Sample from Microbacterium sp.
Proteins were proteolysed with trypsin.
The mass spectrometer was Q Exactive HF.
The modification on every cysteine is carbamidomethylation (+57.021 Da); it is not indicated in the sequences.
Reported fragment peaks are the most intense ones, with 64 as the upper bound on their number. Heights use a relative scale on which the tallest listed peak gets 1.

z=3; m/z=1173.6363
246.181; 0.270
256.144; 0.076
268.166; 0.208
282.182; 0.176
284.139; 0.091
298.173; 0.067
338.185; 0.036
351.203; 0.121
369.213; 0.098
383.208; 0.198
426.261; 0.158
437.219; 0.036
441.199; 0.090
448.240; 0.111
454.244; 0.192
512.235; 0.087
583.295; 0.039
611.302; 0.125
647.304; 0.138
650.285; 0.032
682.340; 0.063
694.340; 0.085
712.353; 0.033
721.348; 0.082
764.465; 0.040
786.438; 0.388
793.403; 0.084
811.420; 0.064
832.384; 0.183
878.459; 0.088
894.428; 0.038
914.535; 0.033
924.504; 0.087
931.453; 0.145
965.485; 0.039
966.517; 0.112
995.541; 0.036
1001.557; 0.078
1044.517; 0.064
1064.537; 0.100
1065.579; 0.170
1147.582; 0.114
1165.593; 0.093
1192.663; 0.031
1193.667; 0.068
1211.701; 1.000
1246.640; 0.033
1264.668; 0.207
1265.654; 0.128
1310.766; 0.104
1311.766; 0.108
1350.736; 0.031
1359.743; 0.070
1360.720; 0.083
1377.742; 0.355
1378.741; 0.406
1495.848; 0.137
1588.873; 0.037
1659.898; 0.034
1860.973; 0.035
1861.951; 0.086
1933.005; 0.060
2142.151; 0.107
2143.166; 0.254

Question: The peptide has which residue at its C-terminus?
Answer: The residue is lysine (K).

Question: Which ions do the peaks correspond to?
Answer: 246.181 is y2 +VK, 448.240 is y4 +SD, 786.438 is y8, 914.535 is y9 +K, 1001.557 is y10 +S, 1211.701 is y12 +PL, 1310.766 is y13 +V, 1495.848 is y15 +GQ, 1860.973 is y18 +SYD, 966.517 is y19^2 +A, 2142.151 is y21 +PL, 284.139 is b2 +WP, 383.208 is b3 +V, 454.244 is b4 +A, 894.428 is b8, 965.485 is b9 +A, 1064.537 is b10 +V, 1165.593 is b11 +T, 1264.668 is b12 +V, 1377.742 is b13 +I, 1193.667 is y12-H2O, 878.459 is y17-H2O^2, 1147.582 is b11-H2O, 1246.640 is b12-H2O, 1359.743 is b13-H2O, 256.144 is a2, 268.166 is internal PVA, 282.182 is internal PLA, 369.213 is internal PLAS, 441.199 is internal PDLD, 512.235 is internal PDLDA, 611.302 is internal PDLDAV, 647.304 is internal PLASYD, 1311.766 is y13 13C, 1378.741 is b13 13C, 2143.166 is y21 13C

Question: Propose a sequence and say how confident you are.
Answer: WPVAPDLDAVTVIPLASYDGQVPLSKPAAVSDVK (0.98)

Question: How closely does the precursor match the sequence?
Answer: The m/z calculates to 1173.6309, so the error is +4.6 ppm.